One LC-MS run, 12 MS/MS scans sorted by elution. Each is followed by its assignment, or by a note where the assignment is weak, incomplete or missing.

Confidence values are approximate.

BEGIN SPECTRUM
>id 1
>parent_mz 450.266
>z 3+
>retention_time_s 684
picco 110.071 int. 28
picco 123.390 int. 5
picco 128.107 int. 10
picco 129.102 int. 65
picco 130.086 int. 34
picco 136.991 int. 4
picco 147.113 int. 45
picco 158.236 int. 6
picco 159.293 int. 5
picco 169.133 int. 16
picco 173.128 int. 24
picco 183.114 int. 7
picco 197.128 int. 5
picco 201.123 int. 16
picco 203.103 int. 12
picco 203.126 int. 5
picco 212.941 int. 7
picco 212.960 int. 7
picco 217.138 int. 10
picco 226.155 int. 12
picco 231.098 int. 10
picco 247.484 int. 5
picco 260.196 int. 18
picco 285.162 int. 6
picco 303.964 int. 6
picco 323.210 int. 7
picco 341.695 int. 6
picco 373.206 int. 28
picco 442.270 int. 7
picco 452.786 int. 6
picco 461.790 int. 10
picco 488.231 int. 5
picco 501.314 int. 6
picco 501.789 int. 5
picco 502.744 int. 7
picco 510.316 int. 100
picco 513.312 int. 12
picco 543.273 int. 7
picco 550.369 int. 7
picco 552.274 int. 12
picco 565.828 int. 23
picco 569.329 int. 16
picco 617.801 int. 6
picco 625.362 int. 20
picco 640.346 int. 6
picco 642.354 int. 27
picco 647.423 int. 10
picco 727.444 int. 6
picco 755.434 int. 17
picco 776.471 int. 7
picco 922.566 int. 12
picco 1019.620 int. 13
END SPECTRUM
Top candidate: VTEPPKKPVPEK
Reliability: near certain
Peak annotations: [(147.11, "y1"), (373.21, "y3"), (569.33, "y5"), (922.57, "y8"), (461.79, "y8^2+"), (1019.62, "y9"), (510.32, "y9^2+"), (625.36, "y11^2+"), (201.12, "b2"), (129.10, "y1-18"), (130.09, "y1-17"), (452.79, "y8-18^2+"), (501.31, "y9-18^2+"), (565.83, "y10-18^2+"), (183.11, "b2-18"), (173.13, "a2"), (169.13, "int(PV-28)"), (197.13, "int(PV)"), (203.10, "int(TE-28)"), (226.16, "int(PK)"), (231.10, "int(TE)"), (323.21, "int(PPK)"), (550.37, "int(PKKPV)"), (647.42, "int(PPKKPV)")]

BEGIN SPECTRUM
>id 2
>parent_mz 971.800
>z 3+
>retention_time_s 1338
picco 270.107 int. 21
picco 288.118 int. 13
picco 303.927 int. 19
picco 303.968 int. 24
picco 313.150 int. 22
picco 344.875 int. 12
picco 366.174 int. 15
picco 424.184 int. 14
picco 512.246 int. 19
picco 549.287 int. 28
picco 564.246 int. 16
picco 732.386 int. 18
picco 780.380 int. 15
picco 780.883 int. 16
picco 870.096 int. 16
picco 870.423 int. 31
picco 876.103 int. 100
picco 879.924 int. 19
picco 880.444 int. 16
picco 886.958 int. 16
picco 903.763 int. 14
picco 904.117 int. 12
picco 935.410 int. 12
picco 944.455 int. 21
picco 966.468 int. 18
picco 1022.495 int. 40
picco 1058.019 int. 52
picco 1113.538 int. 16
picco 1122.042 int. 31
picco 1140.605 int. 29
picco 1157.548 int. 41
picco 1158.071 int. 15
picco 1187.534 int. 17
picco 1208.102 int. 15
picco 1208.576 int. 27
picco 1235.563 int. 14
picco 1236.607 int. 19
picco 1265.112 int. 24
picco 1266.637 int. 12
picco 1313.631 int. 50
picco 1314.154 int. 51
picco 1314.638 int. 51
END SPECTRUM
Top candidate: EGTPGGTAQAGVEAQPARAENEKDATTEK
Reliability: very likely
Peak annotations: [(549.29, "y5"), (1235.56, "y11"), (780.38, "y14^2+"), (879.92, "y16^2+"), (944.46, "y17^2+"), (1022.50, "y19^2+"), (1058.02, "y20^2+"), (1122.04, "y21^2+"), (1157.55, "y22^2+"), (1208.10, "y23^2+"), (1236.61, "y24^2+"), (1265.11, "y25^2+"), (1313.63, "y26^2+"), (288.12, "b3"), (1113.54, "y21-17^2+"), (270.11, "b3-18"), (424.18, "b5-18"), (1208.58, "b14-18"), (313.15, "int(GTPG)"), (512.25, "int(PGGTAQ)"), (780.88, "y14^2+ isotope")]

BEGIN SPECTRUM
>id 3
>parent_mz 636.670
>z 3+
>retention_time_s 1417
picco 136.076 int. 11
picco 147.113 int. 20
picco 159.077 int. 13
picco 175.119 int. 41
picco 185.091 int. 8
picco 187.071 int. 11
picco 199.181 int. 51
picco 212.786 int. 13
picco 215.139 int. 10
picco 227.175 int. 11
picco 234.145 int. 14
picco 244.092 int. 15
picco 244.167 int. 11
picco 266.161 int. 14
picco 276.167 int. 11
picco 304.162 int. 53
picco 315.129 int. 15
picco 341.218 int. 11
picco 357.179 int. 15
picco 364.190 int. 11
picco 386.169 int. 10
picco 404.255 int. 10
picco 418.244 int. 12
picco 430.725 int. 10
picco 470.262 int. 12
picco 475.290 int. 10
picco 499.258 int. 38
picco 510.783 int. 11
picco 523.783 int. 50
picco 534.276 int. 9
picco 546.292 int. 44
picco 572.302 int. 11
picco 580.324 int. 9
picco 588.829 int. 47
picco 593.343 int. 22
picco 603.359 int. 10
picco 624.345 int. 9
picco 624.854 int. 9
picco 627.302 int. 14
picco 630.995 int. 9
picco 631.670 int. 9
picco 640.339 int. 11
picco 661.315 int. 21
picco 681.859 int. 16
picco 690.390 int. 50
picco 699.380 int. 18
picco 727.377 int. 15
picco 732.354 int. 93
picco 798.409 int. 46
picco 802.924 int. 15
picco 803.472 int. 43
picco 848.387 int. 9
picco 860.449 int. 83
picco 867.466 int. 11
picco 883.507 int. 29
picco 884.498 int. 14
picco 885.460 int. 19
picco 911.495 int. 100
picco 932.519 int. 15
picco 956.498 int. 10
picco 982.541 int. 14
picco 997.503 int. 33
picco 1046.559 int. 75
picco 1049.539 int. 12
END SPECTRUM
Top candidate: RLEEQAALHKADIEER
Reliability: near certain
Peak annotations: [(175.12, "y1"), (304.16, "y2"), (546.29, "y4"), (661.32, "y5"), (732.35, "y6"), (860.45, "y7"), (430.73, "y7^2+"), (997.50, "y8"), (499.26, "y8^2+"), (727.38, "b6"), (364.19, "b6^2+"), (798.41, "b7"), (911.50, "b8"), (588.83, "b10^2+"), (624.35, "b11^2+"), (681.86, "b12^2+"), (802.92, "b14^2+"), (883.51, "a8"), (631.00, "prec-17^3+"), (266.16, "int(HK)")]
Likely interfering peptide: GEQAWSHAGISK, 2+, precursor 635.81. Ions: y1 147.11, b2 187.07, y2 234.15, b3 315.13, b4 386.17, y5 475.29, y7 699.38, y8 885.46, y9 956.50

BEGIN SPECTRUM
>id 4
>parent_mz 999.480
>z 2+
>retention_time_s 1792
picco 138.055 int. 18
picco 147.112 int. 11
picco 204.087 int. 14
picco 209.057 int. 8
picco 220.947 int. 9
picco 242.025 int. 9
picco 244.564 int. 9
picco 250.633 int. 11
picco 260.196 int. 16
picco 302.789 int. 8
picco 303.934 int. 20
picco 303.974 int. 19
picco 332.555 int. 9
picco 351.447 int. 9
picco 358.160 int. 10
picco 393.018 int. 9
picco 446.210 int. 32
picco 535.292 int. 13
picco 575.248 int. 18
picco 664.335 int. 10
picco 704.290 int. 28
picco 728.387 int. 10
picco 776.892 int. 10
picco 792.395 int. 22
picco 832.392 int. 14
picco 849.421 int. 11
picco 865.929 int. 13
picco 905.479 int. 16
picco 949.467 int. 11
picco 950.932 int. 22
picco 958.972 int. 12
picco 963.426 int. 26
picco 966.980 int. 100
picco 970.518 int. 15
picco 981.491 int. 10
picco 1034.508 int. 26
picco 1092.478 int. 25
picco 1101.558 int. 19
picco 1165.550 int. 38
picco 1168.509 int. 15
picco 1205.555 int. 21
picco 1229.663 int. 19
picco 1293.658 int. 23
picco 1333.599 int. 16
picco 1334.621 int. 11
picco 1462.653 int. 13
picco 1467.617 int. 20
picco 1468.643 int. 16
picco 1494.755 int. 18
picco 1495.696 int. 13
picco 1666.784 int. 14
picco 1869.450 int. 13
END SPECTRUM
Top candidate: AMKDEEKMELQEM(+15.99)QLK as its M+1 isotope
Reliability: very likely
Peak annotations: [(147.11, "y1"), (260.20, "y2"), (535.29, "y4"), (664.34, "y5"), (792.40, "y6"), (905.48, "y7"), (1034.51, "y8"), (1165.55, "y9"), (1293.66, "y10"), (1666.78, "y13"), (446.21, "b4"), (575.25, "b5"), (704.29, "b6"), (832.39, "b7"), (963.43, "b8"), (1092.48, "b9"), (1205.56, "b10"), (1333.60, "b11"), (1462.65, "b12"), (970.52, "y8-64"), (1101.56, "y9-64"), (1229.66, "y10-64"), (966.98, "prec-64^2+")]

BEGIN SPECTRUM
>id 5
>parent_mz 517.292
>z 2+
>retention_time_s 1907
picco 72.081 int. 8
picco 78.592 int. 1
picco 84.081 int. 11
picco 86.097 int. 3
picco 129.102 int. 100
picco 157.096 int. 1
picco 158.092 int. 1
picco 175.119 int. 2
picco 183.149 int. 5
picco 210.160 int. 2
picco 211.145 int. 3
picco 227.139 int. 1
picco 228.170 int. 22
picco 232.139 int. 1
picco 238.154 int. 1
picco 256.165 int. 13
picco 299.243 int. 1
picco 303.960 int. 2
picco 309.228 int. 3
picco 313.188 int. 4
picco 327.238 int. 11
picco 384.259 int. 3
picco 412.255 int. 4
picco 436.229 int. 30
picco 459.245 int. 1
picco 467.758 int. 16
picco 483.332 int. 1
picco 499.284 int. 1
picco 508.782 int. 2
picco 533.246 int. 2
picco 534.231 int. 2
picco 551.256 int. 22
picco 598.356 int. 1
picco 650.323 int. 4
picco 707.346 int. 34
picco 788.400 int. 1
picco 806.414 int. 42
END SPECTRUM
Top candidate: KLNLEFNR
Reliability: likely
Peak annotations: [(175.12, "y1"), (436.23, "y3"), (598.36, "b5"), (158.09, "y1-17"), (508.78, "prec-17^2+"), (84.08, "K-17 immonium"), (86.10, "L/I immonium")]

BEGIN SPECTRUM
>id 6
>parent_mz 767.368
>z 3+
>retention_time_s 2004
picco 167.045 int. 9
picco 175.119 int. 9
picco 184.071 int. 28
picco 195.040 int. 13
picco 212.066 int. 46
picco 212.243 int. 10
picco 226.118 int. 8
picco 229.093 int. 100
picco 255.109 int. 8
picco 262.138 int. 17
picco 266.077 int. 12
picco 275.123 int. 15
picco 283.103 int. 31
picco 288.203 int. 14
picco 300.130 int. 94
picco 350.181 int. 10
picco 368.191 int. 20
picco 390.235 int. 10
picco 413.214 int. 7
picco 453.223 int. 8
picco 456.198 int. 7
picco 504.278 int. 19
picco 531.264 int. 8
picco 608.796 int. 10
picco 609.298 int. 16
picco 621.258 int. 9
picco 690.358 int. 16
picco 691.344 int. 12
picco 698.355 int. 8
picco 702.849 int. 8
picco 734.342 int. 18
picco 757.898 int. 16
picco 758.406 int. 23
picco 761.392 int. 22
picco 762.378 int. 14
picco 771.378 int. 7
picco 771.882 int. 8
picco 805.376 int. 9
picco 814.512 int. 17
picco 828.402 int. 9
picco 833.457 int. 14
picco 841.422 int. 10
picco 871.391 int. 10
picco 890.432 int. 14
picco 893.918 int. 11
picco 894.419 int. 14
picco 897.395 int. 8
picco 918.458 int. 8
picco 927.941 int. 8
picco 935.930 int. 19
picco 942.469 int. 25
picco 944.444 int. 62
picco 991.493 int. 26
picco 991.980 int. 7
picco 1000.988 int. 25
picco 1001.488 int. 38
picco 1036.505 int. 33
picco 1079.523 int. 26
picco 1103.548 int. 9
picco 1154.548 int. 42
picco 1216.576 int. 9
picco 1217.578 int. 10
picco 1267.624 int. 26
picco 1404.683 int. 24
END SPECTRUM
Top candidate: NNAITMNHHLYTEAWNKDK
Reliability: near certain
Peak annotations: [(262.14, "y2"), (390.24, "y3"), (504.28, "y4"), (690.36, "y5"), (761.39, "y6"), (890.43, "y7"), (991.49, "y8"), (1154.55, "y9"), (1267.62, "y10"), (1404.68, "y11"), (702.85, "y11^2+"), (771.38, "y12^2+"), (828.40, "y13^2+"), (893.92, "y14^2+"), (944.44, "y15^2+"), (1000.99, "y16^2+"), (1036.51, "y17^2+"), (691.34, "y17^3+"), (229.09, "b2"), (300.13, "b3"), (413.21, "b4"), (762.38, "y12-18^2+"), (935.93, "y15-17^2+"), (991.98, "y16-18^2+"), (212.07, "b2-17"), (283.10, "b3-17"), (275.12, "int(HH)"), (771.88, "y12^2+ isotope"), (894.42, "y14^2+ isotope"), (1001.49, "y16^2+ isotope")]

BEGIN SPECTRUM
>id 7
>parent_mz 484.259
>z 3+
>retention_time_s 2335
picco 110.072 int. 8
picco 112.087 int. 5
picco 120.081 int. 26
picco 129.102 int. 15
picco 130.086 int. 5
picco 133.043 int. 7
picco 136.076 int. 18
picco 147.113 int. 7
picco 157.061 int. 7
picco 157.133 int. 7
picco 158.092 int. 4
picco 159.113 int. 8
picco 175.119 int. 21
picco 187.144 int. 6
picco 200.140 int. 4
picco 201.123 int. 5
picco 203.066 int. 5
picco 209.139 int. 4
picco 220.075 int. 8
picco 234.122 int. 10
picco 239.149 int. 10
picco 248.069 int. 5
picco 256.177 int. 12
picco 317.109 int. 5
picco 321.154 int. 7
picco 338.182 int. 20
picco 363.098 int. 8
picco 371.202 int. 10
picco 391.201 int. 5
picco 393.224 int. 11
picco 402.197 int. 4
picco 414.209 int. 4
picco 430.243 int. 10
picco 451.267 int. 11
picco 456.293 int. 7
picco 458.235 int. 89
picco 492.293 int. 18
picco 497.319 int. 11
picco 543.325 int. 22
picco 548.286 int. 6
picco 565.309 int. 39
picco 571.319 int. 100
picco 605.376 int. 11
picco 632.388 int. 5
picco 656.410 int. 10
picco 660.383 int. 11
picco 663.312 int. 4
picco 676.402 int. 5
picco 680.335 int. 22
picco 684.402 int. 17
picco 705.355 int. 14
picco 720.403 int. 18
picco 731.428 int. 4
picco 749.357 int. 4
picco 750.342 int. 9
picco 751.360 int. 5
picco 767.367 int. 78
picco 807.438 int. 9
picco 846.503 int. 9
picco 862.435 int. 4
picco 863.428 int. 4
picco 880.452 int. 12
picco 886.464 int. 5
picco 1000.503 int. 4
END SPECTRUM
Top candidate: RATEILSDNIYR
Reliability: near certain
Peak annotations: [(175.12, "y1"), (338.18, "y2"), (451.27, "y3"), (565.31, "y4"), (680.34, "y5"), (767.37, "y6"), (880.45, "y7"), (458.24, "b4"), (571.32, "b5"), (684.40, "b6"), (886.46, "b8"), (1000.50, "b9"), (158.09, "y1-17"), (321.15, "y2-17"), (548.29, "y4-17"), (663.31, "y5-17"), (749.36, "y6-18"), (750.34, "y6-17"), (862.44, "y7-18"), (863.43, "y7-17"), (430.24, "a4"), (543.33, "a5"), (656.41, "a6"), (201.12, "int(LS)"), (203.07, "int(SD)"), (317.11, "int(SDN)"), (112.09, "R-17 immonium"), (136.08, "Y immonium")]

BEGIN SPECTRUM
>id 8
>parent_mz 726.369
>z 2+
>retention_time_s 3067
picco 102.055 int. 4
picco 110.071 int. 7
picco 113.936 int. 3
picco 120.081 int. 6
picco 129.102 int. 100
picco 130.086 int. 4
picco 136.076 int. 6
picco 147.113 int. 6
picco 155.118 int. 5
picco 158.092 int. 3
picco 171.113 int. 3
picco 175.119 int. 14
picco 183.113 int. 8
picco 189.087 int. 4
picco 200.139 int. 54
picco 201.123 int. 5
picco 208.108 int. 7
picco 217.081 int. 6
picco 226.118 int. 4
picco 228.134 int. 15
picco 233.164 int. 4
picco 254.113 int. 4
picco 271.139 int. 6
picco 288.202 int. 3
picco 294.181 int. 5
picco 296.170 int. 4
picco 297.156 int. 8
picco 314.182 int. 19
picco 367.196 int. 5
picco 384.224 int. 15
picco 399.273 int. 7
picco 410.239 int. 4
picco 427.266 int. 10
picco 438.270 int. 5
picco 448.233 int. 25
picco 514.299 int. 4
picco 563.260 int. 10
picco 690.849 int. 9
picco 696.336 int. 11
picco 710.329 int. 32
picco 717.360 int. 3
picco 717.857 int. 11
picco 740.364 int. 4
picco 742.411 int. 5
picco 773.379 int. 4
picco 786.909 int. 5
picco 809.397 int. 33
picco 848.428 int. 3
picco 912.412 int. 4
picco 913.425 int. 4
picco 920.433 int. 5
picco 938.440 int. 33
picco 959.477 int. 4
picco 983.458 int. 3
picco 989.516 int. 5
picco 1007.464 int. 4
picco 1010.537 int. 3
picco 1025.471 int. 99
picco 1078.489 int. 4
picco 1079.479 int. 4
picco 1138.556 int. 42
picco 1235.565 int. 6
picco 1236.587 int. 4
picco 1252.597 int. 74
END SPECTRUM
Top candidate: AKNLSEVFDC(+57.02)IR
Reliability: near certain
Peak annotations: [(175.12, "y1"), (288.20, "y2"), (448.23, "y3"), (563.26, "y4"), (710.33, "y5"), (809.40, "y6"), (938.44, "y7"), (1025.47, "y8"), (1138.56, "y9"), (1252.60, "y10"), (690.85, "y11^2+"), (200.14, "b2"), (314.18, "b3"), (427.27, "b4"), (514.30, "b5"), (742.41, "b7"), (158.09, "y1-17"), (920.43, "y7-18"), (1007.46, "y8-18"), (1235.57, "y10-17"), (183.11, "b2-17"), (296.17, "b3-18"), (297.16, "b3-17"), (410.24, "b4-17"), (399.27, "a4"), (717.36, "prec-18^2+"), (717.86, "prec-17^2+"), (189.09, "int(SE-28)"), (201.12, "int(LS)"), (217.08, "int(SE)"), (228.13, "int(NL)"), (102.06, "E immonium"), (120.08, "F immonium")]

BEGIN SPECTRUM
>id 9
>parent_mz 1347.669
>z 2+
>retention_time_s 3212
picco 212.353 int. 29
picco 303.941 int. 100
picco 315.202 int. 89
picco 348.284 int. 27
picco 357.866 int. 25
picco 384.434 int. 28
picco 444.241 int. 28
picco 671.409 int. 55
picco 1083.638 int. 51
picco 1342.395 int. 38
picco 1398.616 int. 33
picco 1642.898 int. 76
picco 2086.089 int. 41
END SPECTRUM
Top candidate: YTC(+57.02)LAENEAGSQTSVGELIVKEPAK
Reliability: very likely
Peak annotations: [(315.20, "y3"), (444.24, "y4"), (671.41, "y6"), (1083.64, "y10"), (1642.90, "y16")]

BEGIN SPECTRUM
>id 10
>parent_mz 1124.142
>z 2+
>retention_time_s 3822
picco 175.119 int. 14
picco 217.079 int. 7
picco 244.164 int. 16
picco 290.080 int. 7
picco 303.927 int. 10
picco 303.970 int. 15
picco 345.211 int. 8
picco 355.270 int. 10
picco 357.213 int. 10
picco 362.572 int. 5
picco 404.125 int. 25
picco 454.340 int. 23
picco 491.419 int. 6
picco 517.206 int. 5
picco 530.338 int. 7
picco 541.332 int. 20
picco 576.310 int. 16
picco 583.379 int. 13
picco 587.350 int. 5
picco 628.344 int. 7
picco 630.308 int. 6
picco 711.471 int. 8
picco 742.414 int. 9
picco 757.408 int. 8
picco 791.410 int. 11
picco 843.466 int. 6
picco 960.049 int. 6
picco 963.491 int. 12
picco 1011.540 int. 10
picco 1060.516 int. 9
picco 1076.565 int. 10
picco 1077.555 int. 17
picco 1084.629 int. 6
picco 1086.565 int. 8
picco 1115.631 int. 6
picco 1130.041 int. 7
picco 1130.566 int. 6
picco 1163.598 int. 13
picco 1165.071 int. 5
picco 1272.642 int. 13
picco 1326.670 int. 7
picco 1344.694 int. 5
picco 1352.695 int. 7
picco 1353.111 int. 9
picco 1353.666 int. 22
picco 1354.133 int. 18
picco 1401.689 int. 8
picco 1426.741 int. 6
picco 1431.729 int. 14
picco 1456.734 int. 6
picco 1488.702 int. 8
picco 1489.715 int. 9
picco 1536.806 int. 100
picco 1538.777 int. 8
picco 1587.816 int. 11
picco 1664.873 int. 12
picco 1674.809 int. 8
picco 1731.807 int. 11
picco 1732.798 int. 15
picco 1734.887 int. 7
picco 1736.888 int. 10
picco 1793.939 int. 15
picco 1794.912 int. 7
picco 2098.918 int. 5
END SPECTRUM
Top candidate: LIKVEKPLYGVEVFVGETAR
Reliability: very likely
Peak annotations: [(175.12, "y1"), (1163.60, "y11"), (1326.67, "y12"), (1536.81, "y14"), (1664.87, "y15"), (1793.94, "y16"), (355.27, "b3"), (454.34, "b4"), (583.38, "b5"), (711.47, "b6"), (1115.63, "prec-17^2+"), (357.21, "int(KVE)")]
Likely interfering peptide: C(+57.02)ENLGGESEWSEISEPVTPK, 2+, precursor 1124.51. Ions: y2 244.16, b2 290.08, y3 345.21, b3 404.13, b4 517.21, y5 541.33, y7 757.41, y10 1086.57, y11 1272.64, y12 1401.69, y16 1731.81

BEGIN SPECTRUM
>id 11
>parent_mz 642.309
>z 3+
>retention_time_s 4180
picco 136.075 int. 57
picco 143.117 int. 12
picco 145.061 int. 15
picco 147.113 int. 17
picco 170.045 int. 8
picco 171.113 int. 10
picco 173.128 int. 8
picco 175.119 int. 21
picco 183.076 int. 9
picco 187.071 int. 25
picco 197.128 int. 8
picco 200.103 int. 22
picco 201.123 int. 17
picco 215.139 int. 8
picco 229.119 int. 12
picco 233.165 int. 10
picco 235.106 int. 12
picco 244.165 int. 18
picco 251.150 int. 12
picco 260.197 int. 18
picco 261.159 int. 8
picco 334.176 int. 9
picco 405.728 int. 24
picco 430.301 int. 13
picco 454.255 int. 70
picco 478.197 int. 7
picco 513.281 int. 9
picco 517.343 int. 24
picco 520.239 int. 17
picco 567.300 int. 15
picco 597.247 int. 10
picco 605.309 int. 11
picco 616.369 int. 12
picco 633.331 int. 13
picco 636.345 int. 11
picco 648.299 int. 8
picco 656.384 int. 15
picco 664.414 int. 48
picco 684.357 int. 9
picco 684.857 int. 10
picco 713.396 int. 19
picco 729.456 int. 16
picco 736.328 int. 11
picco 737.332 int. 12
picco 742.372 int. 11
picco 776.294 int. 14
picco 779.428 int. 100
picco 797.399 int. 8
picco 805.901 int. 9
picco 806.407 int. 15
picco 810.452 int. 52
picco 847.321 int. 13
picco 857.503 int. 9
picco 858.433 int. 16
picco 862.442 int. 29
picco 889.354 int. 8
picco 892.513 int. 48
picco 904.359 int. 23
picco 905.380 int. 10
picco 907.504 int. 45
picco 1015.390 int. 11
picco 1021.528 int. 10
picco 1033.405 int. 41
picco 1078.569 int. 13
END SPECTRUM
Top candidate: SGDGKSEDAGELDFSGLLK
Reliability: near certain
Peak annotations: [(147.11, "y1"), (260.20, "y2"), (430.30, "y4"), (779.43, "y7"), (892.51, "y8"), (1078.57, "y10"), (145.06, "b2"), (904.36, "b10"), (1033.41, "b11"), (1015.39, "b11-18")]

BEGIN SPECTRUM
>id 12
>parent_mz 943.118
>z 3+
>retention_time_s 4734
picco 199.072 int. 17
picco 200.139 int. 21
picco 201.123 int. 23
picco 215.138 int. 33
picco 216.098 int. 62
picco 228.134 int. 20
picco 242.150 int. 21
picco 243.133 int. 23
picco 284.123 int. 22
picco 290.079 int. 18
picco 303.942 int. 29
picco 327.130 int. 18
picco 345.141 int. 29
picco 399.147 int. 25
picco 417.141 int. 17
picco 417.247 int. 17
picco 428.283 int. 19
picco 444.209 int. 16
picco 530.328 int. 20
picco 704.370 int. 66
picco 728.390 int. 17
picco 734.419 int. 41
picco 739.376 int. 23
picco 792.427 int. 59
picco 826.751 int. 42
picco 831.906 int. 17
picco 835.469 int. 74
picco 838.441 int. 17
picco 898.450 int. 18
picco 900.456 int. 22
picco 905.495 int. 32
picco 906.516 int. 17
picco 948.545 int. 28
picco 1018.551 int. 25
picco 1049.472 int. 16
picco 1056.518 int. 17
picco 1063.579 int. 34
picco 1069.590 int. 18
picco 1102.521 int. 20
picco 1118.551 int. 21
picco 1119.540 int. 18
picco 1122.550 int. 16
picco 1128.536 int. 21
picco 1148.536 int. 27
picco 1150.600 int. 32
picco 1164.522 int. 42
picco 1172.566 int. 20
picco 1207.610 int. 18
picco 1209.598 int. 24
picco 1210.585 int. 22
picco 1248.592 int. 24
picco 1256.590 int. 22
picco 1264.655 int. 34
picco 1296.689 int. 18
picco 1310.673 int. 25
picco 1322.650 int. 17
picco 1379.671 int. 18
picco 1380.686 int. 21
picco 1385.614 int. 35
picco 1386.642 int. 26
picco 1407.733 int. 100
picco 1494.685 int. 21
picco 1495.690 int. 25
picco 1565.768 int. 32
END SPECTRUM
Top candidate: NTEVSLEC(+57.02)ELSGTPPFEVVWYKDK
Reliability: very likely
Peak annotations: [(739.38, "y5"), (838.44, "y6"), (1310.67, "y10"), (1407.73, "y11"), (704.37, "y11^2+"), (216.10, "b2"), (345.14, "b3"), (444.21, "b4"), (199.07, "b2-17"), (327.13, "b3-18")]

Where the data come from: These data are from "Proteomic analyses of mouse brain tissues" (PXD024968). Sample species: Mus musculus. The sample was digested using trypsin. These are HCD spectra acquired on Q Exactive HF.